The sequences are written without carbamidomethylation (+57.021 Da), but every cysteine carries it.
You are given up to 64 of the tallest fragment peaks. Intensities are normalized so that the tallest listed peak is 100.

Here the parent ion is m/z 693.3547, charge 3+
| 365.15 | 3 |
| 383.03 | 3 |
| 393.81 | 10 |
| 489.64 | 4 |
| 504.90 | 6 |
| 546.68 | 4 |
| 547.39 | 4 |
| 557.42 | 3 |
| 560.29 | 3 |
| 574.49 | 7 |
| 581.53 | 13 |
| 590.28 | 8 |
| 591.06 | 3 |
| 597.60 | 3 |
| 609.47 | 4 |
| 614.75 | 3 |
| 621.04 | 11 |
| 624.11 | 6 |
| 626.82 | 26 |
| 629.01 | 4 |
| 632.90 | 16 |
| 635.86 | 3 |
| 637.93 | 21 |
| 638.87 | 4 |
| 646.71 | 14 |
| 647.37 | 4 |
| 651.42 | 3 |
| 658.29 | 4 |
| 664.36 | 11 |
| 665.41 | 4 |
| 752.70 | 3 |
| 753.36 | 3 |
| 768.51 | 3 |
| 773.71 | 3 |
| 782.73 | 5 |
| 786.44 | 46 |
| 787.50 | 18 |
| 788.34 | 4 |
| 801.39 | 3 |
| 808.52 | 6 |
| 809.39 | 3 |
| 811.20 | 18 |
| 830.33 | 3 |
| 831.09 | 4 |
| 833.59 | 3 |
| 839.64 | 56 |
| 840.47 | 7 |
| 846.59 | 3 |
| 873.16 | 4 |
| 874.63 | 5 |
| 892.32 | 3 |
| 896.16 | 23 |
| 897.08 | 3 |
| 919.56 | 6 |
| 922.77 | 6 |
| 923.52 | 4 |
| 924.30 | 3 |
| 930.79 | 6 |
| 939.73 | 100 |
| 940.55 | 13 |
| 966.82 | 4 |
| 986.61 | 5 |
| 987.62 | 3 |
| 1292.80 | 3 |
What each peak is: 393.81 is y7^2, 557.42 is y5-NH3, 574.49 is y5, 581.53 is b12-H2O^2, 590.28 is b12^2, 621.04 is y18-H2O^3 or y18-NH3^3, 626.82 is y18^3 or y11-H2O^2, 635.86 is y11^2, 637.93 is b13-H2O^2, 646.71 is b13^2, 664.36 is y12^2, 768.51 is y7-H2O, 786.44 is y7, 787.50 is y7 M+1, 808.52 is b9, 809.39 is b9 M+1, 811.20 is y15^2, 839.64 is y16^2, 896.16 is y17^2, 939.73 is y18^2, 986.61 is y9, 987.62 is y9 M+1, 1292.80 is b13
Suggested sequence: SLSLGGHVGFDSLPDQLVSK + a sodium ion in place of a proton (+21.982 Da) (site open)
ID confidence: very likely, 90%
Alternatives: n/a

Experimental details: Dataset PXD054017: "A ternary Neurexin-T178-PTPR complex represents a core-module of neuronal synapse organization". Organisms in this study: Mus musculus and Rattus norvegicus. Sample details: material: brain membrane fraction; treatment: affinity purification with anti-TAFA2; method: Orbitrap Elite, CID top10. The proteins had been digested by trypsin. Ion dissociation was performed by CID. MS2 resolution: low (0.5 m/z tolerance).